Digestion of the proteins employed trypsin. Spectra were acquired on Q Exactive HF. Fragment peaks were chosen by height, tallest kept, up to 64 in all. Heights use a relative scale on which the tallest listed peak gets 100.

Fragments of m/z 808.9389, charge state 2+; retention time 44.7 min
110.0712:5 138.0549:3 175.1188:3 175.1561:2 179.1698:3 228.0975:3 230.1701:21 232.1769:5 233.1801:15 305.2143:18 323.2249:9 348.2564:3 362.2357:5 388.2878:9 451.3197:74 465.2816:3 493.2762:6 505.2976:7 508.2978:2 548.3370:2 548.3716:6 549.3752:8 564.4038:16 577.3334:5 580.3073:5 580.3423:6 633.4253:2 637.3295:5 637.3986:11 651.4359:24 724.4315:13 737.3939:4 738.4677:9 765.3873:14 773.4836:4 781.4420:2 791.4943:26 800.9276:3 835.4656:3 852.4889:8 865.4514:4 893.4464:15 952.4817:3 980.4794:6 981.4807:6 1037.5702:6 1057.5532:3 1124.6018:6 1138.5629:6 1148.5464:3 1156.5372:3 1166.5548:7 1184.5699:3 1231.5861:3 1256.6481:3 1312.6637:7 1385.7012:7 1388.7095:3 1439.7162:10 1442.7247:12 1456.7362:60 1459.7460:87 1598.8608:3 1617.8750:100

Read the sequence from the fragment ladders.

The uncharged mass of the precursor at m/z 808.9389 (2+) is 1615.863 Da.

The y ions, taken from the C-terminus, build up from water plus a proton (19.018):
y1 451.3197: +432.3019 = K(+304.21)
y2 637.3986: +186.0789 = W
y3 724.4315: +87.0329 = S
y4 852.4889: +128.0574 = Q
y6 1037.5702: +185.0813 = a gap that fits A + N, or G + Q (order open)
y7 1124.6018: +87.0316 = S
The last y ion falls 492.27 short of MH+, which corresponds to a gap that fits G + M, or S + T, after taking off the terminal +304.21 (order open)

Take a proton (1.007) as the start and read the b series from the N-terminus:
b1 362.2357: +361.2284 = G with the terminal +304.21
b2 493.2762: +131.0405 = M
b3 580.3073: +87.0311 = S
b4 637.3295: +57.0222 = G
b5 765.3873: +128.0578 = Q
b6 893.4464: +128.0591 = Q
b7 980.4794: +87.0330 = S
b8 1166.5548: +186.0754 = W
Beyond the last b ion, up to the whole peptide (MH+, less water): 432.31 = K(+304.21)

Spectrum assigned to [TMTpro]-GMSGQQSWK[TMTpro] (calc. 1615.864 Da).

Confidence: near certain
Peak annotations: 451.3197 y1 +K[TMTpro], 637.3986 y2 +W, 724.4315 y3 +S, 852.4889 y4 +Q, 1037.5702 y6 +GQ, 1124.6018 y7 +S, 362.2357 b1 +[TMTpro]-G, 493.2762 b2 +M, 580.3073 b3 +S, 637.3295 b4 +G, 765.3873 b5 +Q, 893.4464 b6 +Q, 980.4794 b7 +S, 1166.5548 b8 +W, 835.4656 y4-NH3, 1148.5464 b8-H2O, 465.2816 a2, 737.3939 a5, 865.4514 a6, 952.4817 a7, 1138.5629 a8, 305.2143 whole tag, 981.4807 b7 iso1